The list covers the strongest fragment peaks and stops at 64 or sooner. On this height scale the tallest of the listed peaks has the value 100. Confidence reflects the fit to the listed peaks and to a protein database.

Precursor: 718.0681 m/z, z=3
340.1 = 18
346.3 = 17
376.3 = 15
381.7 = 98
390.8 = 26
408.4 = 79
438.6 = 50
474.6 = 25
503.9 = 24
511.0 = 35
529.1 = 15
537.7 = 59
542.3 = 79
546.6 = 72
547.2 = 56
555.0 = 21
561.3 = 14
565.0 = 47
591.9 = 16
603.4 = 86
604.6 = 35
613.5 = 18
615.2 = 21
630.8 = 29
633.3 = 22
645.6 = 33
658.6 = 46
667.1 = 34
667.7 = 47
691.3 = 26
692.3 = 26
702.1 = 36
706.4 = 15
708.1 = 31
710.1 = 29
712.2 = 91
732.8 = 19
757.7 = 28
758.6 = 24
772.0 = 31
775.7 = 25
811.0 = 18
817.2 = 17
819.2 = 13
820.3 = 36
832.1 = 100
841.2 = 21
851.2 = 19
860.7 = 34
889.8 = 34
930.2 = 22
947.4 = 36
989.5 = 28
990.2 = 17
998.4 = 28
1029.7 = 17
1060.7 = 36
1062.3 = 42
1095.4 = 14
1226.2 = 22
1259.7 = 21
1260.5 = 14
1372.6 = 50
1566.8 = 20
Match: (tmt)-LAQHTLQALQSELDSLR
Assignment confidence: very strong, 99%
Modifications: a TMT 6/10/11-plex tag on the N-terminus
Calculated mass: 2151.1851 Da
Precursor mass error: -1.2 ppm
Bond coverage: 11 of 16
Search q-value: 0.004
From protein: Protein CASP (CUX1, Q13948)
Organism: Homo sapiens
Observed mass: 2151.182 Da
Residues whose order the peaks leave open: L1-Q3, Q7-A8, S11-E12, S15-L16
Assignments:
m/z 340.1: b4++
m/z 390.8: b5++
m/z 474.6: y8++
m/z 537.7: y14+++ or b8-H2O++
m/z 542.3: b3
m/z 546.6: b8++
m/z 603.4: y5 or b9++
m/z 630.8: y11++
m/z 658.6: b10-H2O++
m/z 667.7: b10++
m/z 712.2: precursor-H2O+++
m/z 775.7: b12++
m/z 819.2: y7
m/z 832.1: b13++
m/z 889.8: b14++
m/z 947.4: y8
m/z 989.5: b16++
m/z 1060.7: y9
m/z 1259.7: y11
m/z 1372.6: y12

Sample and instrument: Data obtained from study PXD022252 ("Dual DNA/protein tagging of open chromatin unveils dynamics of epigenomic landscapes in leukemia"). Material from Homo sapiens was analysed. Conditions of this sample: material: nuclear lysate; extract: streptavidin enrichment of biotin-tagged chromatin proteins. Enzyme used for proteolysis: trypsin. Instrument: LTQ Orbitrap; fragmentation: CID. MS2 resolution: low (0.5 m/z tolerance).